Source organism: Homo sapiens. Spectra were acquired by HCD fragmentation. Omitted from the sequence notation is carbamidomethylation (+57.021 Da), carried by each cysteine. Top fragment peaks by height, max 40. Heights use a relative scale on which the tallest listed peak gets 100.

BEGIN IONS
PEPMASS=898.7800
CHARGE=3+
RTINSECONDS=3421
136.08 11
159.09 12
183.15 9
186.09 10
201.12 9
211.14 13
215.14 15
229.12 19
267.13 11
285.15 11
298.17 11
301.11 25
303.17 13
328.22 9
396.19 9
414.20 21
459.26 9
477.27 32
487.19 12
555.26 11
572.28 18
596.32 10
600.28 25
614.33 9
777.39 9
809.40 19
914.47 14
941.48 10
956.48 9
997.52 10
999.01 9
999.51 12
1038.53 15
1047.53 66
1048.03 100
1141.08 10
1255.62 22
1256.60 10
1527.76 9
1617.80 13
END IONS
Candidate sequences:
- LDGQWPDGLLASDNTLHFVHPLTF isolated at M+1, very likely, 90%
Mods: none
Calculated monoisotopic mass: 2692.3286 Da
Explained intensity: 76%
Organism: Homo sapiens
Neutral mass: 2693.318 Da (M+1 peak)
Residues whose order the peaks leave open: L1-D2, G3-Q4, D7-A11, S12-L16, H17-V19, P21-L22, T23-F24
Fragment annotation: y2 267.13; y4 477.27; y5 614.33; y8 997.52; y13 1527.76; y18²⁺ 999.01; y19²⁺ 1047.53; b2 229.12; b4 414.20; b5 600.28; y4-H2O 459.26; y5-H2O 596.32; y19-H2O²⁺ 1038.53; b4-H2O 396.19; b23-H2O²⁺ 1255.62; a2 201.12; a5 572.28; int. PL-CO 183.15; int. GQ 186.09; int. PL 211.14; int. TL 215.14; int. DGQ 301.11; int. DGQW 487.19; imm(W) 159.09; y18²⁺ isotope 999.51; y19²⁺ isotope 1048.03